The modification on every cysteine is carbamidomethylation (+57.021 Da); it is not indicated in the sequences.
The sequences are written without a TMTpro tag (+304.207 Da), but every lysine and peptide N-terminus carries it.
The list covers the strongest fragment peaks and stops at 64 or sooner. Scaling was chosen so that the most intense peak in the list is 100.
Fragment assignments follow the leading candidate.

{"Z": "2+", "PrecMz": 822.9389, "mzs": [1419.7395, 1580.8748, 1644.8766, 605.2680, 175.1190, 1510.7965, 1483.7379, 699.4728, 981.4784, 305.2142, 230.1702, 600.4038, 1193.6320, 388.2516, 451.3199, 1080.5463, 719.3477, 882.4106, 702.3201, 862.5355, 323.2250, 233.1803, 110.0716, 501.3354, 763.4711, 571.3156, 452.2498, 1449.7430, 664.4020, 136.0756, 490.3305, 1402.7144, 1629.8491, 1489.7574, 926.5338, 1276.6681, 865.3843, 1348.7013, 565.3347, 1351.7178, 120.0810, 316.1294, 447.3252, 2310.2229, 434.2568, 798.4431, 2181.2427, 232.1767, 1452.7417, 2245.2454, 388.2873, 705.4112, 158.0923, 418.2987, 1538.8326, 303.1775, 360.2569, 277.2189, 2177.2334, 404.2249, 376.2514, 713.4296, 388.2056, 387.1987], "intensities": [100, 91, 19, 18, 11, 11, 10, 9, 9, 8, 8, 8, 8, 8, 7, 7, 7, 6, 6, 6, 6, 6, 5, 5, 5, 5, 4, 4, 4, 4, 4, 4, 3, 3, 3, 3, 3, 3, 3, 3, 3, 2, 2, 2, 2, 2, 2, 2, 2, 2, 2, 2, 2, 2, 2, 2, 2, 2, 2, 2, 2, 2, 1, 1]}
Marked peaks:
| m/z | ion |
|---|---|
| 175.12 | y1 +R |
| 303.18 | y2 +Q |
| 404.22 | y3 +T |
| 719.35 | y5 +PW[Dioxidation] |
| 882.41 | y6 +Y |
| 981.48 | y7 +V |
| 1080.55 | y8 +V |
| 1193.63 | y9 +L |
| 452.25 | b1 +M[Oxidation] |
| 565.33 | b2 +L |
| 664.40 | b3 +V |
| 763.47 | b4 +V |
| 926.53 | b5 +Y |
| 158.09 | y1-17 |
| 387.20 | y3-17 |
| 605.27 | y4-17 |
| 702.32 | y5-17 |
| 865.38 | y6-17 |
| 501.34 | b2-64 |
| 600.40 | b3-64 |
| 699.47 | b4-64 |
| 862.54 | b5-64 |
| 1452.74 | b9-18 |
| 1644.88 | parent |
| 136.08 | Imm-Y |
| 305.21 | cleaved tag |
Assignment: M[Oxidation]LVVYPW[Dioxidation]TQR
Match confidence: strong
Calculated monoisotopic mass: 1643.8666 Da | Precursor mass error: -2.0 ppm | Bond coverage: 8 of 9 | Protein match: Hemoglobin subunit beta-like (LOC103062685, A0A9F2RFP6) | Protein's organism: Python bivittatus

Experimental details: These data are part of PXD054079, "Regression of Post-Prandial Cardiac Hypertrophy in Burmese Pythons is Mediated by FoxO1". This one is from Python bivittatus. The proteins were cleaved with trypsin. Source instrument: Q Exactive HF-X. Charge deconvolution was applied to those fragments whose charge was readable.